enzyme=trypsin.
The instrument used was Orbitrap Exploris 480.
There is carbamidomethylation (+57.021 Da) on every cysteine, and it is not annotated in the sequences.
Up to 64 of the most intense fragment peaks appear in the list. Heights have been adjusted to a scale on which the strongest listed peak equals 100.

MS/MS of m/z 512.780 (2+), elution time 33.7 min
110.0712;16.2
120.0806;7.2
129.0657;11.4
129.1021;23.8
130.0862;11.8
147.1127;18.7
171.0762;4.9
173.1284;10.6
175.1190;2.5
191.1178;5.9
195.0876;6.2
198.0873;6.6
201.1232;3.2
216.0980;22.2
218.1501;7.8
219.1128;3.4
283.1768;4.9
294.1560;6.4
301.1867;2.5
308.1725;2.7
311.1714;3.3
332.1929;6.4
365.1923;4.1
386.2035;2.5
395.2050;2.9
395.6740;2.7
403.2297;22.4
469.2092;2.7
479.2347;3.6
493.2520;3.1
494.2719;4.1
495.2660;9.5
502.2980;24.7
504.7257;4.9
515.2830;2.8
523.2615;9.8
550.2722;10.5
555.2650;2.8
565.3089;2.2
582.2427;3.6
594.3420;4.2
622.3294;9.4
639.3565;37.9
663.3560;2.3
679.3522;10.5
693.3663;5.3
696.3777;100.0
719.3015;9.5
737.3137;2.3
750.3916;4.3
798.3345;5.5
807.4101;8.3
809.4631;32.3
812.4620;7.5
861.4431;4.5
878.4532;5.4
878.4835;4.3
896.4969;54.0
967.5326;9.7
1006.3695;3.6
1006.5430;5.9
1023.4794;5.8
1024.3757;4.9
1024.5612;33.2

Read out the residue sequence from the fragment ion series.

Precursor m/z 512.780 at 2+ works out to 1023.545 Da neutral mass.

We read the y series from the C-terminus, starting from water plus a proton (19.018):
y1 147.1127: +128.0949 = K
y2 218.1501: +71.0374 = A
y3 332.1929: +114.0428 = N
y4 403.2297: +71.0368 = A
y5 502.2980: +99.0683 = V
y6 639.3565: +137.0585 = H
y7 696.3777: +57.0212 = G
y8 809.4631: +113.0854 = L/I
y9 896.4969: +87.0338 = S
y10 967.5326: +71.0357 = A
What remains between the final y ion and the whole peptide (MH+)? 57.02 = G

Start at 1.007 (a proton) and follow the b series from the N-terminus:
b? 129.0657: +128.0584 = tentatively Q, or A + G, order unknown
b? 216.0980: +87.0323 = S
b? 386.2035: +170.1055 = tentatively A + V, or G + L/I, order unknown
b? 523.2615: +137.0580 = H
b? 622.3294: +99.0679 = V
b? 693.3663: +71.0369 = A
b? 807.4101: +114.0438 = N
b? 878.4532: +71.0431 = A
From: last b ion; to: whole peptide (MH+ - H2O); difference: 128.09 = K

The assignment is GASLGHVANAK, and calculation gives its mass as 1023.546 Da. The mass differences alone cannot distinguish L from I.

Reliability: 0.99
Fragment ions:
| m/z | ion |
|---|---|
| 696.3777 | y7+ |
| 896.4969 | y9+ |
| 639.3565 | y6+ |
| 809.4631 | y8+ |
| 502.2980 | y5+ |
| 129.1021 | y1-H2O+ |
| 403.2297 | y4+ |
| 216.0980 | b3+ |
| 147.1127 | y1+ |
| 110.0712 | H immonium |
| 130.0862 | y1-NH3+ |
| 129.0657 | b2+ |
| 679.3522 | y7-NH3+ |
| 523.2615 | b6+ |
| 967.5326 | y10+ |
| 495.2660 | a6+ |
| 622.3294 | b7+ |
| 807.4101 | b9+ |
| 218.1501 | y2+ |
| 198.0873 | b3-H2O+ |
| 294.1560 | internal GHV |
| 332.1929 | y3+ |
| 195.0876 | internal GH |
| 878.4532 | b10+ |
| 693.3663 | b8+ |
| 878.4835 | y9-H2O+ |
| 365.1923 | internal GHVA |
| 311.1714 | b4-H2O+ |
| 201.1232 | y2-NH3+ |
| 395.2050 | b9-H2O++ |
| 308.1725 | internal LGH |
| 386.2035 | b5+ |